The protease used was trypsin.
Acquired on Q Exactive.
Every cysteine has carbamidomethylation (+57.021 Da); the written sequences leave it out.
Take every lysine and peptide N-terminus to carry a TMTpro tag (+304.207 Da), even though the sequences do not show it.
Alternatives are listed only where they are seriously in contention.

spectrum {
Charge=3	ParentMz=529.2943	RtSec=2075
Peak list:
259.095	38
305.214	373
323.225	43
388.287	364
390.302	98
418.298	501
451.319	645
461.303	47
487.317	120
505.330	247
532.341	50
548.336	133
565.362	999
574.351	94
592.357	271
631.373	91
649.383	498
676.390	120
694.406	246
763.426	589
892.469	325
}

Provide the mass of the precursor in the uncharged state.
1584.861 Da, i.e. (m/z − 1.00728) × 3.

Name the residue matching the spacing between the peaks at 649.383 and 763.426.
Spacing 114.043 -> asparagine (N), residue mass 114.043.

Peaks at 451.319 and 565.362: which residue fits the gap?
The spacing of 114.043 matches asparagine (N), whose residue mass is 114.043.

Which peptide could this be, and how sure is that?
LSSGNEENK, confident

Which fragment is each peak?
451.319 y1, 565.362 y2, 694.406 y3, 418.298 b1, 505.330 b2, 592.357 b3, 649.383 b4, 763.426 b5, 892.469 b6, 548.336 y2-NH3, 676.390 y3-H2O, 487.317 b2-H2O, 574.351 b3-H2O, 631.373 b4-H2O, 390.302 a1, 305.214 cleaved tag

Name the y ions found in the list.
y1, y2 and y3.

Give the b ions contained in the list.
b1, b2, b3, b4, b5 and b6.

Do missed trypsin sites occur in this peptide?
None.